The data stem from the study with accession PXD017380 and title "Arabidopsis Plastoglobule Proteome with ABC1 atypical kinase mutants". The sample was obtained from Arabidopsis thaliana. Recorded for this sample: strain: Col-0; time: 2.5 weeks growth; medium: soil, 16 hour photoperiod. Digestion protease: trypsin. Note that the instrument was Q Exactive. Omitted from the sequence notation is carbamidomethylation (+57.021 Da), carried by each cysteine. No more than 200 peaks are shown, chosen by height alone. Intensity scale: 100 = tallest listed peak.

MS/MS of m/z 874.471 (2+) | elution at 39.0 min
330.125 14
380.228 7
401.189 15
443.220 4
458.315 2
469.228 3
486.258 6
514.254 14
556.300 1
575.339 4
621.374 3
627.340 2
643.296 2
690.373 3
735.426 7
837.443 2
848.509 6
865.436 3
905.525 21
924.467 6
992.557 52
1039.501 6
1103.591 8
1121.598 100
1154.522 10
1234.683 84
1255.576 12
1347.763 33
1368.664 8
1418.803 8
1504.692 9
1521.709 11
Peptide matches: {"AEEALIESGLNYAIVR": "99%"}
Molecular formula: C77H126N20O26 | Theoretical neutral mass: 1746.9152 Da | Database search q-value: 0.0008
Interpreted peaks: y10 = 1121.598, y11 = 1234.683, y9 = 992.557, y12 = 1347.763, y8 = 905.525, b5 = 514.254, b3 = 330.125, y13 = 1418.803, y10-H2O = 1103.591, y6 = 735.426, a5 = 486.258, y7 = 848.509, y5 = 621.374, y4 = 458.315, b6 = 627.340